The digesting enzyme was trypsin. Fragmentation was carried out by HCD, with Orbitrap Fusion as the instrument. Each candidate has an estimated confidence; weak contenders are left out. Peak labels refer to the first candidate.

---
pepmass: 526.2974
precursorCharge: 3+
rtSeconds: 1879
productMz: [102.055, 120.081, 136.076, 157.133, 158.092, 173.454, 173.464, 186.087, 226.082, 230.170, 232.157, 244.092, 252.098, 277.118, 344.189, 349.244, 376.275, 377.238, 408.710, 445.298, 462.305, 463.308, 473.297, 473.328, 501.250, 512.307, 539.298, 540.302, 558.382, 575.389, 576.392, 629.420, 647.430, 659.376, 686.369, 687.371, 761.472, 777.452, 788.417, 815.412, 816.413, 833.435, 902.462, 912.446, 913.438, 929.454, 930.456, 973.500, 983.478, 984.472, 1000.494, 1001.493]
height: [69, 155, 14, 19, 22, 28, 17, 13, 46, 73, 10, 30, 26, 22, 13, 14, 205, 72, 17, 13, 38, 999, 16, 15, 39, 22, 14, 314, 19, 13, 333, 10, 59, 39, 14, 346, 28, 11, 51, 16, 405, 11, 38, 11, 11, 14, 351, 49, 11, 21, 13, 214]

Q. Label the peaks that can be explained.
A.
m/z 376.275: y1+
m/z 463.308: y2+
m/z 232.157: y2++
m/z 576.392: y3+
m/z 647.430: y4+
m/z 761.472: y5+
m/z 377.238: b1+
m/z 540.302: b2+
m/z 687.371: b3+
m/z 816.413: b4+
m/z 930.456: b5+
m/z 1001.493: b6+
m/z 445.298: y2-H2O+
m/z 558.382: y3-H2O+
m/z 629.420: y4-H2O+
m/z 912.446: b5-H2O+
m/z 913.438: b5-NH3+
m/z 983.478: b6-H2O+
m/z 984.472: b6-NH3+
m/z 349.244: a1+
m/z 512.307: a2+
m/z 659.376: a3+
m/z 788.417: a4+
m/z 902.462: a5+
m/z 973.500: a6+
m/z 158.092: int NA-CO
m/z 186.087: int NA
m/z 226.082: int EN-H2O
m/z 244.092: int EN
m/z 277.118: int FE
m/z 102.055: E immonium
m/z 120.081: F immonium
m/z 136.076: Y immonium
m/z 230.170: tag ion

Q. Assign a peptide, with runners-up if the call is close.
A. (tmt)-FYFENALSK(tmt), probability 99%

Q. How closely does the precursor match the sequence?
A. The expected m/z is 526.2974, making the error +0.1 ppm.

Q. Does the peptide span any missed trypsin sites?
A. Count: 0.

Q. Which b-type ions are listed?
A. b1, b2, b3, b4, b5 and b6.

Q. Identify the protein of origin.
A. Calcium/calmodulin-dependent protein kinase type II subunit delta (CAMK2D, Q13557), residues 397 to 405.